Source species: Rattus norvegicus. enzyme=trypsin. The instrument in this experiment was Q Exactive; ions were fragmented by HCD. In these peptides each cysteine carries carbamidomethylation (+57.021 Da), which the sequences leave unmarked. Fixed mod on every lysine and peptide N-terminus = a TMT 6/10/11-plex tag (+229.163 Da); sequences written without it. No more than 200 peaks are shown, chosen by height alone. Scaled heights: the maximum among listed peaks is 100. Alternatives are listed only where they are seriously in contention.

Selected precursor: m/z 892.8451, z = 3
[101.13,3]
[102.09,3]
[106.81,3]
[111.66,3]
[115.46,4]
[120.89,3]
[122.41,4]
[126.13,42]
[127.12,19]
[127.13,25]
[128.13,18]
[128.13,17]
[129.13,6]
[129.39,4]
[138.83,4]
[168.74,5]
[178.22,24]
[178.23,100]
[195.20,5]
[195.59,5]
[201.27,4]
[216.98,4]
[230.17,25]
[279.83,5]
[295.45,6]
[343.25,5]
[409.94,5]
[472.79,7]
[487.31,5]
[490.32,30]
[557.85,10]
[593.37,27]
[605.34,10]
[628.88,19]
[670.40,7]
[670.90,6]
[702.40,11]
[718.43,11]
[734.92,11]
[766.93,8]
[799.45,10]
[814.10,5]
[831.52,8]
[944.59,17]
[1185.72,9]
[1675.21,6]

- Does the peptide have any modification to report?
  Yes, oxidation on M9.

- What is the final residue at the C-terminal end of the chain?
  Residue: lysine (K).

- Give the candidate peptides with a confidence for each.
  KIEDLGAAM[Oxidation]EEALILDNK - 99%

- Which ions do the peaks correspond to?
  reporter ion 126.13, reporter ion 127.12, reporter ion 127.13, reporter ion 128.13, reporter ion 128.13, reporter ion 129.13, tag ion 230.17, b4 2+ 472.79, y2 490.32, b6 2+ 557.85, b7 2+ 593.37, y3 605.34, b8 2+ 628.88, b9 2+ 702.40, y4 718.43, b10 2+ 766.93, y5 831.52, b4 944.59, b7 1185.72

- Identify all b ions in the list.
  b4, b6, b7, b8, b9 and b10.

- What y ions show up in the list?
  y2, y3, y4 and y5.

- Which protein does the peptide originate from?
  Spectrin alpha chain, non-erythrocytic 1 (Sptan1, P16086), residues 2264 to 2281 (shared; other genes: 2).